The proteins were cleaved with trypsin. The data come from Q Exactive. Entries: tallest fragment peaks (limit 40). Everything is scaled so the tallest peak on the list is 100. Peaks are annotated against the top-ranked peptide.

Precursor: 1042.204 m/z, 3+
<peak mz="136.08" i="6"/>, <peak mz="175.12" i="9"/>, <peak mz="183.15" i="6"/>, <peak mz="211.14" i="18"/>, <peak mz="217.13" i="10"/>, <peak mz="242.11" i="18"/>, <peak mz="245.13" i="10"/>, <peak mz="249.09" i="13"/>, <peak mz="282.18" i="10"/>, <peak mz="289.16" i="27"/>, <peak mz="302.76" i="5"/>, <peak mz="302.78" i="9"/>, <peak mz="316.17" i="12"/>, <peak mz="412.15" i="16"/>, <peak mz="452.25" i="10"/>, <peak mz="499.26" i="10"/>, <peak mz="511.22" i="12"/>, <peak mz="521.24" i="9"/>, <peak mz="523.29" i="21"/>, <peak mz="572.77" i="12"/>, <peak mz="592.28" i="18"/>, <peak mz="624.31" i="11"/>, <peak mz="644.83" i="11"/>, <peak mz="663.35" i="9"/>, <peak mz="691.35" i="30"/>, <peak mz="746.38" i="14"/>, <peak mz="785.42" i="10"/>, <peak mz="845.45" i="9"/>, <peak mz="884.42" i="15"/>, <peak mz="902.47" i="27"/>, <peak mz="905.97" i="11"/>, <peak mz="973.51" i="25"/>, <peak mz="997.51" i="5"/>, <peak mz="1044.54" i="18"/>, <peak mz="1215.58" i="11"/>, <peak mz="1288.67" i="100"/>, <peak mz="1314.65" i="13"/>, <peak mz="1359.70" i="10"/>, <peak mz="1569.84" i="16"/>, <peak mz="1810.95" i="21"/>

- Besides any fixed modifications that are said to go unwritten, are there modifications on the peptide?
  Yes: oxidation on M2 and oxidation on M9.

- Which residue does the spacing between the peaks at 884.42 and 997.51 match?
  The gap comes to 113.09. The residue that fits is leucine or isoleucine (L/I), residue mass 113.08.

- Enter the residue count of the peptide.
  Peptide length = 29 residues.

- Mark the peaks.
  175.12 y1
289.16 y2
746.38 y6
845.45 y7
902.47 y8
973.51 y9
1044.54 y10
1288.67 y12
644.83 y12²⁺
1359.70 y13
1569.84 y15
785.42 y15²⁺
1810.95 y18
905.97 y18²⁺
249.09 b2
412.15 b3
511.22 b4
624.31 b5
884.42 b7
997.51 b8
1215.58 b10
1314.65 b11
183.15 int IP-CO
211.14 int IP
217.13 int PF-CO
242.11 int PGS
245.13 int PF
282.18 int PLA
316.17 int APF
452.25 int PGSPL
521.24 int PYLM[Oxidation]
523.29 int PGSPLA
592.28 int PYLM[Oxidation]A
691.35 int PYLM[Oxidation]AV
136.08 imm. Y

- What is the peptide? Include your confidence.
  TM[Oxidation]YVIPYLM[Oxidation]AVPGSPLAPFAAGVQLTDNR, probability 0.99

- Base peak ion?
  What appears at m/z 1288.67 is y12, namely the last 12 residues (PFAAGVQLTDNR), charge 1+.